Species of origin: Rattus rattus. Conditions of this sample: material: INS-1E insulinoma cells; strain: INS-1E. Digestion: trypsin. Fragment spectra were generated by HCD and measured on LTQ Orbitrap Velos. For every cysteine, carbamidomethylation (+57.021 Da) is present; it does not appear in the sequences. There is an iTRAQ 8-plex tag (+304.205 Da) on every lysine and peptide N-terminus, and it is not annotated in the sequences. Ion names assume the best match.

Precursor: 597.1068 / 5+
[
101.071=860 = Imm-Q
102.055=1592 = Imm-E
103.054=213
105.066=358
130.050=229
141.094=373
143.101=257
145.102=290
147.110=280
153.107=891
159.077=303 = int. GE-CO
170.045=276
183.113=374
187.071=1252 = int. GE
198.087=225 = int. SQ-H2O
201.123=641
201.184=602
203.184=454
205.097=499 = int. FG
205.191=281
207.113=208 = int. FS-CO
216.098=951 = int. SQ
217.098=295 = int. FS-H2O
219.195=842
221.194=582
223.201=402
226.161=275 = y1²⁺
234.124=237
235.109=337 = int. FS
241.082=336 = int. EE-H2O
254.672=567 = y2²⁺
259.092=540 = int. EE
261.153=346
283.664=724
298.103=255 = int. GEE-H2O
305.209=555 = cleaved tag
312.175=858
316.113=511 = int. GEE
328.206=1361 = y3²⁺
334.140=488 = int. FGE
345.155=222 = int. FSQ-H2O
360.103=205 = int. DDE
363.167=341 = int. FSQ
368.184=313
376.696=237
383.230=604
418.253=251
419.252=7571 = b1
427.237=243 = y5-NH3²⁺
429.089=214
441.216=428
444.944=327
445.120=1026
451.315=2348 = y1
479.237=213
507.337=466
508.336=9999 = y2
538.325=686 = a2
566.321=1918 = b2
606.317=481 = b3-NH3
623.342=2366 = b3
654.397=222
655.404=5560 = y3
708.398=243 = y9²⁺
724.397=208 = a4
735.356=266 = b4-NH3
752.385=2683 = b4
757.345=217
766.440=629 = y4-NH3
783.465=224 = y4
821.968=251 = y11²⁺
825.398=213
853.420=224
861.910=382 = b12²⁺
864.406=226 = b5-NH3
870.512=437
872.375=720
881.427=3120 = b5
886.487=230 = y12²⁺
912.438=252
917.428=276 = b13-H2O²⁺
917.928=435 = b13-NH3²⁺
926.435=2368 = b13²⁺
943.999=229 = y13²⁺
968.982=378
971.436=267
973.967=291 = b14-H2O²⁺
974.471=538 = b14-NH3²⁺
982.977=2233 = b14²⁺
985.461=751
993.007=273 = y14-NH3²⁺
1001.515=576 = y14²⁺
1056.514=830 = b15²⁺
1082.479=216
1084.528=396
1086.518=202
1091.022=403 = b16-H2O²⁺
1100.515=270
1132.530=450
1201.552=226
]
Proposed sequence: NFGEEVDDENLRELFSQFGK
Assignment confidence: confident, 99%
Chemical formula: C118[13C]14H201N33[15N]2O43
Precursor error: -1.7 ppm
Matched intensity: 76%
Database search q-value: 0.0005